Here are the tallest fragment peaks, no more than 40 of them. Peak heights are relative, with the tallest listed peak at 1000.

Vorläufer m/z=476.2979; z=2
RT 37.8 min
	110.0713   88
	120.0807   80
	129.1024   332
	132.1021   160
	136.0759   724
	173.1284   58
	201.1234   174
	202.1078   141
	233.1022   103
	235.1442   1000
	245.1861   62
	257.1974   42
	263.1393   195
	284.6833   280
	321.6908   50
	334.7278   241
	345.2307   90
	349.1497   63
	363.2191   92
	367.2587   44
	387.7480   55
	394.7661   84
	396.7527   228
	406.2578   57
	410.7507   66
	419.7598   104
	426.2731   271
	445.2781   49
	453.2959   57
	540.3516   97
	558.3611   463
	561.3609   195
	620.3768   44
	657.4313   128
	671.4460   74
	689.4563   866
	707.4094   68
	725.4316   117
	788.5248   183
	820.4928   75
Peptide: YVKKTSLL
Chance of being right: 0.99
Precursor mass error: +1.2 ppm
Explained intensity: 58%
Bonds covered: 6 of 7
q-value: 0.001
Neutral mass: 950.581 Da
Matched peaks:
	110.0713   88 <none>
	120.0807   80 <none>
	129.1024   332 <none>
	132.1021   160 <y1>
	136.0759   724 <Y immonium>
	173.1284   58 <SL-CO internal>
	201.1234   174 <SL internal>
	202.1078   141 <none>
	233.1022   103 <none>
	235.1442   1000 <a2>
	245.1861   62 <y2>
	257.1974   42 <KK internal>
	263.1393   195 <b2>
	284.6833   280 <none>
	321.6908   50 <none>
	334.7278   241 <none>
	345.2307   90 <y6++>
	349.1497   63 <none>
	363.2191   92 <none>
	367.2587   44 <none>
	387.7480   55 <none>
	394.7661   84 <y7++>
	396.7527   228 <none>
	406.2578   57 <none>
	410.7507   66 <b7++>
	419.7598   104 <none>
	426.2731   271 <none>
	445.2781   49 <KKTS internal>
	453.2959   57 <none>
	540.3516   97 <none>
	558.3611   463 <none>
	561.3609   195 <y5>
	620.3768   44 <b5>
	657.4313   128 <none>
	671.4460   74 <y6-H2O>
	689.4563   866 <y6>
	707.4094   68 <b6>
	725.4316   117 <none>
	788.5248   183 <y7>
	820.4928   75 <b7>

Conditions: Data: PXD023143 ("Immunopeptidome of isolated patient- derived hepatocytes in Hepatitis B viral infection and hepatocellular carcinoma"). The sample is from Homo sapiens. No digest: the peptides were measured without adding a protease. These are HCD spectra acquired on Orbitrap Fusion Lumos.